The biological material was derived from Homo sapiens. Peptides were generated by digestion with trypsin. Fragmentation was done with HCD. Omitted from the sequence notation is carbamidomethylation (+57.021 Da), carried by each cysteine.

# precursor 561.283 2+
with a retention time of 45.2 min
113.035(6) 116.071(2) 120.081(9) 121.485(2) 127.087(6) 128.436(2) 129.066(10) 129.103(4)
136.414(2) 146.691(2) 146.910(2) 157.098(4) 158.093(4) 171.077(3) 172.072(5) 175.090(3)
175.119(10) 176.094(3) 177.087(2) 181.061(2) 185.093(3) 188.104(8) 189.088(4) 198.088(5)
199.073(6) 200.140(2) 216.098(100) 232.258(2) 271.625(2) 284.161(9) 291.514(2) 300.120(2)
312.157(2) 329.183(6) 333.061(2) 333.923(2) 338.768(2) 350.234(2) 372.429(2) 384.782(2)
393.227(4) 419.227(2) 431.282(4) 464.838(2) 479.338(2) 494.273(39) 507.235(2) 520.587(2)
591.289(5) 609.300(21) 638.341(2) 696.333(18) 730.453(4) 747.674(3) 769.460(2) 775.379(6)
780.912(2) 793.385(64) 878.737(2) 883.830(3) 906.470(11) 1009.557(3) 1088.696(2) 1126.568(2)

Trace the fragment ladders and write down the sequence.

The precursor m/z of 561.283 at charge 2+ translates to a neutral mass of 1120.551 Da.

y series, reading in from the C-terminus, initial value water plus a proton (19.018):
y1 175.119: +156.101 = R
y3 393.227: +218.108 = a gap that fits A + F (order open)
y4 494.273: +101.046 = T
y5 609.300: +115.027 = perhaps D
y6 696.333: +87.033 = S
y7 793.385: +97.052 = P
y8 906.470: +113.085 = L/I
Going from the last y ion to the whole peptide (MH+): 215.09 = a gap that fits N + T, or Q + S (order open)

Starting from a proton (1.007), the b series reads from the N-terminus:
b2 216.098: +215.091 = a gap that fits N + T, or Q + S (order open)
b3 329.183: +113.085 = L/I

That gives <215.091>LPS<115.027>T<218.108>R; these steps do not settle the rest. Mass does not tell L from I, so L stands for either.

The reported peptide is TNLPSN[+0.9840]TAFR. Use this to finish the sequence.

215.091 = TN (calculated 215.091)
115.027 = N[+0.9840] (calculated 115.027)
218.108 = AF (calculated 218.106)
Total: 1120.551 Da calculated, 1120.551 Da from the precursor.

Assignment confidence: very strong
Fragment annotation: 216.098 (b2) | 793.385 (y7) | 494.273 (y4) | 609.300 (y5) | 696.333 (y6) | 906.470 (y8) | 175.119 (y1) | 120.081 (immonium F) | 188.104 (a2) | 199.073 (b2-NH3) | 329.183 (b3) | 775.379 (y7-H2O) | 198.088 (b2-H2O) | 591.289 (y5-H2O) | 393.227 (y3) | 158.093 (y1-NH3) | 157.098 (internal-PS-CO) | 185.093 (internal-PS) | 312.157 (b3-NH3) | 300.120 (internal-PSN[+0.9840])